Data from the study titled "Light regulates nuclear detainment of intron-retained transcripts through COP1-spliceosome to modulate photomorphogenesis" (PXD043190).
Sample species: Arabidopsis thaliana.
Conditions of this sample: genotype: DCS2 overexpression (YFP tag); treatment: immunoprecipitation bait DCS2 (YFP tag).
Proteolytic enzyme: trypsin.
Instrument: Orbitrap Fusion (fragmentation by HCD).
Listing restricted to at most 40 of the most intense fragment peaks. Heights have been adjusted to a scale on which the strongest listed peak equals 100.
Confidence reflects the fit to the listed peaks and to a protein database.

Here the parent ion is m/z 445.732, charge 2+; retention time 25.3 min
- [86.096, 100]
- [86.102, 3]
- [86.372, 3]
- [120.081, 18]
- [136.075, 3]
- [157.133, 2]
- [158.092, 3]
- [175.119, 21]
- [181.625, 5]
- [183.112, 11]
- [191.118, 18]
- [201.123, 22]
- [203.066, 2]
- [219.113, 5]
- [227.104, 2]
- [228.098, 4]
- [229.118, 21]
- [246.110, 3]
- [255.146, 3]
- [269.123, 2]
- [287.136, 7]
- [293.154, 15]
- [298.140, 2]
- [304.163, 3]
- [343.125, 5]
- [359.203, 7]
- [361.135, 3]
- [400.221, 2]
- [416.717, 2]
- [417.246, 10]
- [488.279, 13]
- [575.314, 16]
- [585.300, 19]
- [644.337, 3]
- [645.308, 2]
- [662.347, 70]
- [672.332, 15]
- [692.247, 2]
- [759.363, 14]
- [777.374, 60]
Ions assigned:
- 86.10: immonium L/I
- 158.09: y1-NH3
- 175.12: y1
- 201.12: a2
- 203.07: int DS
- 228.10: int SSA-H2O
- 229.12: b2
- 246.11: int SSA
- 287.14: y2-NH3
- 298.14: b3-H2O
- 304.16: y2
- 361.14: int DSSA
- 400.22: y3-NH3
- 417.25: y3
- 488.28: y4
- 575.31: y5
- 644.34: y6-H2O
- 662.35: y6
- 759.36: y7-H2O
- 777.37: y7
Best hit: IDSSAIER 99%
Chemical formula: C36H63N11O15; Monoisotopic mass: 889.4505 Da; Explained intensity: 73%; Bonds covered: 7 of 7